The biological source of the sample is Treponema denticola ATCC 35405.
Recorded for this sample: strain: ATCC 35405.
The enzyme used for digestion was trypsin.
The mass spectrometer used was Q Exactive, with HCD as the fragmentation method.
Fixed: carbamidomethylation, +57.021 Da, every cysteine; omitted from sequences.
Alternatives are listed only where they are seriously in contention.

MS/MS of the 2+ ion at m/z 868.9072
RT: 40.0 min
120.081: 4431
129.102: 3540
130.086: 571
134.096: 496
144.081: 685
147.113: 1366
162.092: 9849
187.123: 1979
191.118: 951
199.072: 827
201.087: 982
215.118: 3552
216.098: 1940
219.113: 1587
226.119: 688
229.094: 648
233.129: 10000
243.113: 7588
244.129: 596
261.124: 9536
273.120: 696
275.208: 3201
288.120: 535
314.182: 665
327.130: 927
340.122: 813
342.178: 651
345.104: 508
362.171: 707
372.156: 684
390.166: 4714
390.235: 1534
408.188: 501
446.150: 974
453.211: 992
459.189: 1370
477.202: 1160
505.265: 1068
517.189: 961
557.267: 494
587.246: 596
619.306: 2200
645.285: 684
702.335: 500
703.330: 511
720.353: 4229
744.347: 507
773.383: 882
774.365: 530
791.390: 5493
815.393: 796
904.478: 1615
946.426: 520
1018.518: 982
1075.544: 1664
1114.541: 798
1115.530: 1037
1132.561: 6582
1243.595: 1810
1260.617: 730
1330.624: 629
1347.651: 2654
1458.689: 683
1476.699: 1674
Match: [+42.0106]-FAESQGGNIATNDDKK, fairly high
Elemental formula: C72H113N21O29; Matched intensity: 85%; Cleavages seen: 15 of 15; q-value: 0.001; Source protein: peptidylprolyl isomerase (TDE_1658, Q73M52); Order not fixed by the main ion series: none
Marked peaks:
147.113  y1
275.208  y2
390.235  y3
505.265  y4
619.306  y5
720.353  y6
791.390  y7
904.478  y8
1018.518  y9
1075.544  y10
1132.561  y11
1260.617  y12
1347.651  y13
1476.699  y14
774.365  y15(2+)
261.124  b2
390.166  b3
477.202  b4
946.426  b9
129.102  y1-H2O
130.086  y1-NH3
703.330  y6-NH3
773.383  y7-H2O
1114.541  y11-H2O
1115.530  y11-NH3
1243.595  y12-NH3
1330.624  y13-NH3
1458.689  y14-H2O
243.113  b2-H2O
372.156  b3-H2O
459.189  b4-H2O
587.246  b5-H2O
162.092  a1
233.129  a2
362.171  a3
201.087  int AE
216.098  int SQ
229.094  int GGN
244.129  int DK
273.120  int SQG
288.120  int AES
342.178  int GGNI
345.104  int NDD
446.150  int TNDD
120.081  immonium F